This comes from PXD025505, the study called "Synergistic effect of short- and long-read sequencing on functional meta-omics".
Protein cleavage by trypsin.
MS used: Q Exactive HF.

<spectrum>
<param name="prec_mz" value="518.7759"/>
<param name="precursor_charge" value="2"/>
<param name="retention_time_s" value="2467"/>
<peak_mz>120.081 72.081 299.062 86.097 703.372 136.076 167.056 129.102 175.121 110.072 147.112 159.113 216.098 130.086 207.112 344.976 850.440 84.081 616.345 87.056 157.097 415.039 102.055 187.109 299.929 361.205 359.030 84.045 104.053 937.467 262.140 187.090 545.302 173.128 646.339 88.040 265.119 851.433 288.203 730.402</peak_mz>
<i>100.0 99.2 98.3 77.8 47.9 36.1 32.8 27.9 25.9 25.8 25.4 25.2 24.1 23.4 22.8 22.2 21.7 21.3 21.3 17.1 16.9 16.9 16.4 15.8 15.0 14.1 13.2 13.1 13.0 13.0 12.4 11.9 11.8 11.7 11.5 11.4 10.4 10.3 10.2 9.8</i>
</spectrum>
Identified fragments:
mz,ion
175.121,y1
288.203,y2
545.302,y4
616.345,y5
703.372,y6
850.440,y7
937.467,y8
187.109,b2
159.113,a2
72.081,imm(V)
84.045,imm(E-H2O)
86.097,imm(L/I)
102.055,imm(E)
120.081,imm(F)
Sequence: VSFSAEQIR (99%)
Molecular formula: C45H73N13O15; Calculated monoisotopic mass: 1035.5349 Da; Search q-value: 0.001; Observed mass: 1035.537 Da; Order taken from the database: E6-Q7